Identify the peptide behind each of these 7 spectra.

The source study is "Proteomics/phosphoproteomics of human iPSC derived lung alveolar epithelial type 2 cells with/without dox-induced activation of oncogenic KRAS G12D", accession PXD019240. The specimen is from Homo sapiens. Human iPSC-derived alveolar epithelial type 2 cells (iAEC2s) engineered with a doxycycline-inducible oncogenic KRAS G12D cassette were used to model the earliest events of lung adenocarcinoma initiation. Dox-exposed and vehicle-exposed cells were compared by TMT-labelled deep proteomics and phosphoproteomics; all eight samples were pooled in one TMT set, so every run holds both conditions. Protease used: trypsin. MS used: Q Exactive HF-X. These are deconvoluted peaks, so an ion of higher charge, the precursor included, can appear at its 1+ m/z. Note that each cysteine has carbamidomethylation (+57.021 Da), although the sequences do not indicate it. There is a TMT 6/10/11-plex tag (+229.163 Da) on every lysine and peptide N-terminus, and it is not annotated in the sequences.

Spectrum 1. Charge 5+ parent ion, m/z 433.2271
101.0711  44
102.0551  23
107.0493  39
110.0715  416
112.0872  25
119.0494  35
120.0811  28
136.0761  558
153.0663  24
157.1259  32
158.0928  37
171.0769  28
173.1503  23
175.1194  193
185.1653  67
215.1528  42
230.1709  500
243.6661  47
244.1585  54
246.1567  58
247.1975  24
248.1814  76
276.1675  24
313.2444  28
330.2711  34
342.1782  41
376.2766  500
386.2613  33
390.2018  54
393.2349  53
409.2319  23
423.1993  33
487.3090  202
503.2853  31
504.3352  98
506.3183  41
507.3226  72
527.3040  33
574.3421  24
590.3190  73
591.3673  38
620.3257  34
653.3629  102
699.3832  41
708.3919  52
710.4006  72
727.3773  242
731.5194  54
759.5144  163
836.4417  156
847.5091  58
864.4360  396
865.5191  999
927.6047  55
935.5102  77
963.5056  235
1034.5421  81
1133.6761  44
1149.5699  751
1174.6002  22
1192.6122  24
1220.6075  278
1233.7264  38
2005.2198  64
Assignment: CLSHHVADAYTSSQK, secure
Precursor mass error: -0.0 ppm | Share of listed intensity explained: 63% | Measured neutral mass: 2161.099 Da
Fragment ions:
101.0711  44 = immonium Q
102.0551  23 = n/a
107.0493  39 = n/a
110.0715  416 = immonium H
112.0872  25 = n/a
119.0494  35 = n/a
120.0811  28 = n/a
136.0761  558 = immonium Y
153.0663  24 = n/a
157.1259  32 = n/a
158.0928  37 = n/a
171.0769  28 = n/a
173.1503  23 = n/a
175.1194  193 = n/a
185.1653  67 = n/a
215.1528  42 = n/a
230.1709  500 = tag ion
243.6661  47 = n/a
244.1585  54 = y2-NH3^2+
246.1567  58 = n/a
247.1975  24 = n/a
248.1814  76 = n/a
276.1675  24 = n/a
313.2444  28 = n/a
330.2711  34 = n/a
342.1782  41 = n/a
376.2766  500 = y1
386.2613  33 = n/a
390.2018  54 = b1
393.2349  53 = n/a
409.2319  23 = n/a
423.1993  33 = internal HVAD
487.3090  202 = y2-NH3
503.2853  31 = b2
504.3352  98 = y2
506.3183  41 = n/a
507.3226  72 = n/a
527.3040  33 = n/a
574.3421  24 = y3-NH3
590.3190  73 = b3
591.3673  38 = y3
620.3257  34 = n/a
653.3629  102 = n/a
699.3832  41 = a4
708.3919  52 = n/a
710.4006  72 = n/a
727.3773  242 = b4
731.5194  54 = n/a
759.5144  163 = n/a
836.4417  156 = a5
847.5091  58 = n/a
864.4360  396 = b5
865.5191  999 = n/a
927.6047  55 = n/a
935.5102  77 = a6
963.5056  235 = b6
1034.5421  81 = b7
1133.6761  44 = n/a
1149.5699  751 = b8
1174.6002  22 = n/a
1192.6122  24 = a9
1220.6075  278 = b9
1233.7264  38 = n/a
2005.2198  64 = n/a

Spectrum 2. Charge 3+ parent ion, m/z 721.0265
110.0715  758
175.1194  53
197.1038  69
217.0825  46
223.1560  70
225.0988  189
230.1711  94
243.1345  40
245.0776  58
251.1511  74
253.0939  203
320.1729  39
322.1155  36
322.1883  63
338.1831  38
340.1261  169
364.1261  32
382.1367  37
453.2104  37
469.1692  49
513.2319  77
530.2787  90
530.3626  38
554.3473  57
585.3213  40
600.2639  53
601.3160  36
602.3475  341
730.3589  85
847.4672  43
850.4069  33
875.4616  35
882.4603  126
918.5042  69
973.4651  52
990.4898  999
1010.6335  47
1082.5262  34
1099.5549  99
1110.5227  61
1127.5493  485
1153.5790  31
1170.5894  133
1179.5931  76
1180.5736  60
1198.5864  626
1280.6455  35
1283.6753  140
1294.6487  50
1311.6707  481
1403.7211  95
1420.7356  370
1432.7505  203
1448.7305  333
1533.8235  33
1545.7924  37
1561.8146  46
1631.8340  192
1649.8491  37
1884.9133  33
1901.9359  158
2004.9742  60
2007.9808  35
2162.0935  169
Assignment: RTDLCDHALHISHDEL, secure
Precursor mass error: -0.4 ppm | Share of listed intensity explained: 81% | Measured neutral mass: 2160.058 Da
Fragment ions:
110.0715  758 = immonium H
175.1194  53 = n/a
197.1038  69 = internal SH-CO
217.0825  46 = internal TD
223.1560  70 = internal LH-CO
225.0988  189 = internal SH
230.1711  94 = tag ion
243.1345  40 = y2-H2O
245.0776  58 = internal DE
251.1511  74 = internal LH
253.0939  203 = internal DH
320.1729  39 = internal HIS-H2O
322.1155  36 = internal SHD-H2O
322.1883  63 = internal HAL
338.1831  38 = internal HIS
340.1261  169 = internal SHD
364.1261  32 = internal HDE-H2O
382.1367  37 = internal HDE
453.2104  37 = internal ISHD
469.1692  49 = internal SHDE
513.2319  77 = y4
530.2787  90 = n/a
530.3626  38 = n/a
554.3473  57 = n/a
585.3213  40 = b3-NH3
600.2639  53 = y5
601.3160  36 = n/a
602.3475  341 = b3
730.3589  85 = n/a
847.4672  43 = a5
850.4069  33 = y7
875.4616  35 = b5
882.4603  126 = n/a
918.5042  69 = n/a
973.4651  52 = b6-NH3
990.4898  999 = b6
1010.6335  47 = n/a
1082.5262  34 = n/a
1099.5549  99 = a7
1110.5227  61 = b7-NH3
1127.5493  485 = b7
1153.5790  31 = y10-H2O
1170.5894  133 = a8
1179.5931  76 = n/a
1180.5736  60 = b8-H2O
1198.5864  626 = b8
1280.6455  35 = n/a
1283.6753  140 = a9
1294.6487  50 = b9-NH3
1311.6707  481 = b9
1403.7211  95 = n/a
1420.7356  370 = a10
1432.7505  203 = n/a
1448.7305  333 = b10
1533.8235  33 = a11
1545.7924  37 = n/a
1561.8146  46 = b11
1631.8340  192 = b12-NH3
1649.8491  37 = n/a
1884.9133  33 = n/a
1901.9359  158 = n/a
2004.9742  60 = n/a
2007.9808  35 = n/a
2162.0935  169 = n/a

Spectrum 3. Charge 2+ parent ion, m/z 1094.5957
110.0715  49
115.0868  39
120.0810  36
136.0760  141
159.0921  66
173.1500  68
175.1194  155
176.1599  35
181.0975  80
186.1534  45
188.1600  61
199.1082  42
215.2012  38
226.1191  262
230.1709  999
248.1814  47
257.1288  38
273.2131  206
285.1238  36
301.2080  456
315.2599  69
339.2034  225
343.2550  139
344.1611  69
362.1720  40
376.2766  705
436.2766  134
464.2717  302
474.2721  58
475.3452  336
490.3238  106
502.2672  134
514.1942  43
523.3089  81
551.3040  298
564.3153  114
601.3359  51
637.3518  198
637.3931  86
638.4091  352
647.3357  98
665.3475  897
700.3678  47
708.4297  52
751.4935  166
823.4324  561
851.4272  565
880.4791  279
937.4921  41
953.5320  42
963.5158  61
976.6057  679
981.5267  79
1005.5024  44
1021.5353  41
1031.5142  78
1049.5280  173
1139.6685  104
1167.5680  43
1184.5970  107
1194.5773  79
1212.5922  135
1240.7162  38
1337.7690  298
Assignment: AYSNWPTYPQLYVK, secure
Precursor mass error: -0.1 ppm | Share of listed intensity explained: 83% | Measured neutral mass: 2187.177 Da
Fragment ions:
110.0715  49 = n/a
115.0868  39 = n/a
120.0810  36 = n/a
136.0760  141 = immonium Y
159.0921  66 = immonium W
173.1500  68 = n/a
175.1194  155 = n/a
176.1599  35 = n/a
181.0975  80 = internal PT-H2O
186.1534  45 = n/a
188.1600  61 = n/a
199.1082  42 = internal PT
215.2012  38 = n/a
226.1191  262 = internal PQ
230.1709  999 = tag ion
248.1814  47 = n/a
257.1288  38 = n/a
273.2131  206 = a1
285.1238  36 = n/a
301.2080  456 = b1
315.2599  69 = n/a
339.2034  225 = internal PQL
343.2550  139 = n/a
344.1611  69 = internal PTY-H2O
362.1720  40 = internal PTY
376.2766  705 = y1
436.2766  134 = a2
464.2717  302 = b2
474.2721  58 = n/a
475.3452  336 = y2
490.3238  106 = n/a
502.2672  134 = internal YPQL
514.1942  43 = n/a
523.3089  81 = a3
551.3040  298 = b3
564.3153  114 = n/a
601.3359  51 = internal PQLYV
637.3518  198 = a4
637.3931  86 = n/a
638.4091  352 = y3
647.3357  98 = b4-H2O
665.3475  897 = b4
700.3678  47 = internal PTYPQL
708.4297  52 = n/a
751.4935  166 = y4
823.4324  561 = a5
851.4272  565 = b5
880.4791  279 = n/a
937.4921  41 = n/a
953.5320  42 = n/a
963.5158  61 = n/a
976.6057  679 = y6
981.5267  79 = n/a
1005.5024  44 = n/a
1021.5353  41 = a7
1031.5142  78 = b7-H2O
1049.5280  173 = b7
1139.6685  104 = y7
1167.5680  43 = n/a
1184.5970  107 = a8
1194.5773  79 = b8-H2O
1212.5922  135 = b8
1240.7162  38 = y8
1337.7690  298 = y9

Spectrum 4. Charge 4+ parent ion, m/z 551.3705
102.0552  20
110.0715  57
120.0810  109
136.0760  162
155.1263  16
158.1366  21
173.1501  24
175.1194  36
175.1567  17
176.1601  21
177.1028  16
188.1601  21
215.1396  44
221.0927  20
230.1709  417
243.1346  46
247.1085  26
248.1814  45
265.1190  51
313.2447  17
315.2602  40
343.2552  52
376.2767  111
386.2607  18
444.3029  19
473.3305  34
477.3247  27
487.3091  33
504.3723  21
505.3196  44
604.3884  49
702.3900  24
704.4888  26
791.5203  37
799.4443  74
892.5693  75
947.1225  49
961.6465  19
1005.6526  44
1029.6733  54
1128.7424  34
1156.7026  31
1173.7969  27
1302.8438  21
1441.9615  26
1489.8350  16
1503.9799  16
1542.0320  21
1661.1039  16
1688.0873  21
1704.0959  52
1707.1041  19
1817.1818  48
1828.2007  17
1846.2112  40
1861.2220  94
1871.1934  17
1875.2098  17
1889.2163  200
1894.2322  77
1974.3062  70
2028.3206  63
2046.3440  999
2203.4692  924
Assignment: ITVKEVLKVEK, probable
Precursor mass error: -0.2 ppm | Share of listed intensity explained: 19% | Measured neutral mass: 2201.453 Da
Fragment ions:
102.0552  20 = immonium E
110.0715  57 = n/a
120.0810  109 = n/a
136.0760  162 = n/a
155.1263  16 = n/a
158.1366  21 = n/a
173.1501  24 = n/a
175.1194  36 = n/a
175.1567  17 = n/a
176.1601  21 = n/a
177.1028  16 = n/a
188.1601  21 = n/a
215.1396  44 = n/a
221.0927  20 = n/a
230.1709  417 = tag ion
243.1346  46 = n/a
247.1085  26 = n/a
248.1814  45 = n/a
265.1190  51 = n/a
313.2447  17 = n/a
315.2602  40 = a1
343.2552  52 = b1
376.2767  111 = y1
386.2607  18 = n/a
444.3029  19 = b2
473.3305  34 = n/a
477.3247  27 = n/a
487.3091  33 = y2-H2O
504.3723  21 = n/a
505.3196  44 = y2
604.3884  49 = y3
702.3900  24 = n/a
704.4888  26 = n/a
791.5203  37 = n/a
799.4443  74 = n/a
892.5693  75 = n/a
947.1225  49 = n/a
961.6465  19 = y4
1005.6526  44 = n/a
1029.6733  54 = b5
1128.7424  34 = b6
1156.7026  31 = n/a
1173.7969  27 = y6
1302.8438  21 = y7
1441.9615  26 = n/a
1489.8350  16 = n/a
1503.9799  16 = n/a
1542.0320  21 = n/a
1661.1039  16 = n/a
1688.0873  21 = n/a
1704.0959  52 = n/a
1707.1041  19 = n/a
1817.1818  48 = n/a
1828.2007  17 = n/a
1846.2112  40 = n/a
1861.2220  94 = n/a
1871.1934  17 = n/a
1875.2098  17 = n/a
1889.2163  200 = n/a
1894.2322  77 = n/a
1974.3062  70 = n/a
2028.3206  63 = n/a
2046.3440  999 = n/a
2203.4692  924 = n/a

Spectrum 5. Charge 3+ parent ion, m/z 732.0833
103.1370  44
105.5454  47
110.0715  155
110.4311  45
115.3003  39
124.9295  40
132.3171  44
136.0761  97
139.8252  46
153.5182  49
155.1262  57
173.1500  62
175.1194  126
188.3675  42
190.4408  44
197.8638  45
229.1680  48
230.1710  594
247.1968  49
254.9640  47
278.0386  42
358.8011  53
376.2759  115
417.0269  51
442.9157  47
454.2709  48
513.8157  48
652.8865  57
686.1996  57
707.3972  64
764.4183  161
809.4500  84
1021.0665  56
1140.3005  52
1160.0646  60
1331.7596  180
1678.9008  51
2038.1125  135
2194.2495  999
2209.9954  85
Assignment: ENIKASTEVGEMAK, probable
Precursor mass error: -0.1 ppm | Share of listed intensity explained: 51% | Measured neutral mass: 2193.228 Da
Fragment ions:
103.1370  44 = n/a
105.5454  47 = n/a
110.0715  155 = n/a
110.4311  45 = n/a
115.3003  39 = n/a
124.9295  40 = n/a
132.3171  44 = n/a
136.0761  97 = n/a
139.8252  46 = n/a
153.5182  49 = n/a
155.1262  57 = n/a
173.1500  62 = n/a
175.1194  126 = n/a
188.3675  42 = n/a
190.4408  44 = n/a
197.8638  45 = n/a
229.1680  48 = n/a
230.1710  594 = tag ion
247.1968  49 = n/a
254.9640  47 = n/a
278.0386  42 = n/a
358.8011  53 = n/a
376.2759  115 = y1
417.0269  51 = n/a
442.9157  47 = n/a
454.2709  48 = n/a
513.8157  48 = n/a
652.8865  57 = n/a
686.1996  57 = n/a
707.3972  64 = y4
764.4183  161 = y5
809.4500  84 = n/a
1021.0665  56 = n/a
1140.3005  52 = n/a
1160.0646  60 = n/a
1331.7596  180 = b8
1678.9008  51 = n/a
2038.1125  135 = n/a
2194.2495  999 = prec
2209.9954  85 = n/a

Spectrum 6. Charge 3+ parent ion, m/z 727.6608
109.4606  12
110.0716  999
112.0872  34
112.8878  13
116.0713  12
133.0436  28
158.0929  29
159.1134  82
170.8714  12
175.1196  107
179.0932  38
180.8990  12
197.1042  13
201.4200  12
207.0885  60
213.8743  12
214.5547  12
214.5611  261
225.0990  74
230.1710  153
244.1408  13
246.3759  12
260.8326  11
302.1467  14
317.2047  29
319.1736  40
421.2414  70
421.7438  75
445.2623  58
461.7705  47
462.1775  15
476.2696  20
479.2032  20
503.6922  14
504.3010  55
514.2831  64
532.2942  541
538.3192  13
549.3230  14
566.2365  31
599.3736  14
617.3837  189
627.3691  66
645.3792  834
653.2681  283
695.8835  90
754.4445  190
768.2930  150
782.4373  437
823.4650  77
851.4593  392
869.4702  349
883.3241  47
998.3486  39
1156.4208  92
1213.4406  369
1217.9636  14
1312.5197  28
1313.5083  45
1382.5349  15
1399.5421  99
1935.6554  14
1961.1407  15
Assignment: SQSLHSVGGTDDDSSCGSR, secure
Precursor mass error: +0.1 ppm | Share of listed intensity explained: 85% | Measured neutral mass: 2179.961 Da
Fragment ions:
109.4606  12 = n/a
110.0716  999 = immonium H
112.0872  34 = immonium R-NH3
112.8878  13 = n/a
116.0713  12 = n/a
133.0436  28 = immonium C(cam)
158.0929  29 = y1-NH3
159.1134  82 = n/a
170.8714  12 = n/a
175.1196  107 = y1
179.0932  38 = n/a
180.8990  12 = n/a
197.1042  13 = internal HS-CO
201.4200  12 = n/a
207.0885  60 = internal HS-H2O
213.8743  12 = n/a
214.5547  12 = n/a
214.5611  261 = n/a
225.0990  74 = internal HS
230.1710  153 = tag ion
244.1408  13 = y2-H2O
246.3759  12 = n/a
260.8326  11 = n/a
302.1467  14 = y3-NH3
317.2047  29 = b1
319.1736  40 = y3
421.2414  70 = n/a
421.7438  75 = n/a
445.2623  58 = b2
461.7705  47 = n/a
462.1775  15 = y4-NH3
476.2696  20 = n/a
479.2032  20 = y4
503.6922  14 = n/a
504.3010  55 = a3
514.2831  64 = b3-H2O
532.2942  541 = b3
538.3192  13 = n/a
549.3230  14 = n/a
566.2365  31 = y5
599.3736  14 = n/a
617.3837  189 = a4
627.3691  66 = b4-H2O
645.3792  834 = b4
653.2681  283 = y6
695.8835  90 = n/a
754.4445  190 = a5
768.2930  150 = y7
782.4373  437 = b5
823.4650  77 = n/a
851.4593  392 = b6-H2O
869.4702  349 = b6
883.3241  47 = y8
998.3486  39 = y9
1156.4208  92 = y11
1213.4406  369 = y12
1217.9636  14 = n/a
1312.5197  28 = y13
1313.5083  45 = n/a
1382.5349  15 = n/a
1399.5421  99 = y14
1935.6554  14 = n/a
1961.1407  15 = n/a

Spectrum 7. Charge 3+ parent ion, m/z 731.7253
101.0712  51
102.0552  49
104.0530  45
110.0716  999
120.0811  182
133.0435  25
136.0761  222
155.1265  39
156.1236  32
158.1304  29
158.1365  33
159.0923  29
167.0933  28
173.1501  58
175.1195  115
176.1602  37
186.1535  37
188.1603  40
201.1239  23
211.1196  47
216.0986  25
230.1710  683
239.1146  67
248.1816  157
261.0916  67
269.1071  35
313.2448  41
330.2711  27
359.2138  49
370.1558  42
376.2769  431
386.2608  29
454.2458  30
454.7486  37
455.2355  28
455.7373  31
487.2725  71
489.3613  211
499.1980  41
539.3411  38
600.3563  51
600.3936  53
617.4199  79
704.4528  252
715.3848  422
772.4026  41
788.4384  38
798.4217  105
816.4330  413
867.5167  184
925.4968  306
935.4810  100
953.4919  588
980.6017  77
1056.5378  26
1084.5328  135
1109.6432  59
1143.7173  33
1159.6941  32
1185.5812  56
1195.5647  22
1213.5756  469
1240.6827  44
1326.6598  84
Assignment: EQLDTHMELYSQLK, secure
Precursor mass error: -0.6 ppm | Share of listed intensity explained: 84% | Measured neutral mass: 2192.154 Da
Fragment ions:
101.0712  51 = immonium Q
102.0552  49 = immonium E
104.0530  45 = immonium M
110.0716  999 = immonium H
120.0811  182 = n/a
133.0435  25 = n/a
136.0761  222 = immonium Y
155.1265  39 = n/a
156.1236  32 = n/a
158.1304  29 = n/a
158.1365  33 = n/a
159.0923  29 = n/a
167.0933  28 = n/a
173.1501  58 = n/a
175.1195  115 = n/a
176.1602  37 = n/a
186.1535  37 = n/a
188.1603  40 = n/a
201.1239  23 = n/a
211.1196  47 = internal TH-CO
216.0986  25 = internal SQ
230.1710  683 = tag ion
239.1146  67 = internal TH
248.1816  157 = n/a
261.0916  67 = internal ME
269.1071  35 = internal HM
313.2448  41 = n/a
330.2711  27 = n/a
359.2138  49 = b1
370.1558  42 = internal THM
376.2769  431 = y1
386.2608  29 = n/a
454.2458  30 = n/a
454.7486  37 = n/a
455.2355  28 = n/a
455.7373  31 = n/a
487.2725  71 = b2
489.3613  211 = y2
499.1980  41 = internal THME
539.3411  38 = n/a
600.3563  51 = b3
600.3936  53 = y3-NH3
617.4199  79 = y3
704.4528  252 = y4
715.3848  422 = b4
772.4026  41 = n/a
788.4384  38 = a5
798.4217  105 = b5-H2O
816.4330  413 = b5
867.5167  184 = y5
925.4968  306 = a6
935.4810  100 = b6-H2O
953.4919  588 = b6
980.6017  77 = y6
1056.5378  26 = a7
1084.5328  135 = b7
1109.6432  59 = y7
1143.7173  33 = n/a
1159.6941  32 = n/a
1185.5812  56 = a8
1195.5647  22 = b8-H2O
1213.5756  469 = b8
1240.6827  44 = y8
1326.6598  84 = b9